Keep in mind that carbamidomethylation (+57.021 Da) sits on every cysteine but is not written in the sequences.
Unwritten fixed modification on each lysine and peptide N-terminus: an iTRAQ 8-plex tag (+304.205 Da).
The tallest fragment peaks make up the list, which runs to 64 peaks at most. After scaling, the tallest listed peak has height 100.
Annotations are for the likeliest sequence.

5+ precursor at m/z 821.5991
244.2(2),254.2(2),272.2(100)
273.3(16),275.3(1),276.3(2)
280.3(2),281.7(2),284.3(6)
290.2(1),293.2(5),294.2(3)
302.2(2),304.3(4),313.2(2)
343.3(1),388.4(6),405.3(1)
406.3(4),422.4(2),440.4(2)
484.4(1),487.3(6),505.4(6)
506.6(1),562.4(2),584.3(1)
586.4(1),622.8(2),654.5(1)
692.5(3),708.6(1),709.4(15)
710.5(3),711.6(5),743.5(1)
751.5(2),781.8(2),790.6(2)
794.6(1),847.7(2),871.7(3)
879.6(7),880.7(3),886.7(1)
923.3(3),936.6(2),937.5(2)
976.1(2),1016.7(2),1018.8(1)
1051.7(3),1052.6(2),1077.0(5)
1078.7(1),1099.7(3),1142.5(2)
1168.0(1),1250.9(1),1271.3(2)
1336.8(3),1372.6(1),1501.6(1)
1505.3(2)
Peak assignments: 272.2: y2, 304.3: y5++, 406.3: b1, 505.4: b2, 506.6: b2 isotope, 709.4: b4, 710.5: b4 isotope, 879.6: b6, 880.7: b6 isotope, 1051.7: b8, 1052.6: b8 isotope, 1099.7: y28+++
Best candidate: TVGM[+15.9949]VAGDEETYEVFAELFDPVIQERHNGYDPR (fairly high, 90%)
Mods: oxidation on M4; Chemical formula: C174[13C]7H271N46[15N]O60S; Calculated monoisotopic mass: 4102.9525 Da; Precursor error: +1.6 ppm; From protein: Creatine kinase U-type, mitochondrial (Ckmt1, P25809); Residues: 105-137; Neutral mass: 4102.959 Da; Order not shown by the fragments: G3-M4, G7-D8, E9-N28, G29-D31, P32-R33

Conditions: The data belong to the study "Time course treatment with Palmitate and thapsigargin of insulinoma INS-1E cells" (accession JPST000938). The origin of the sample is Rattus rattus. Recorded for this sample: material: INS-1E insulinoma cells; strain: INS-1E. The proteins were cleaved with trypsin. Acquisition details: instrument LTQ Orbitrap Velos, fragmentation CID. Fragment tolerance: 0.5 m/z.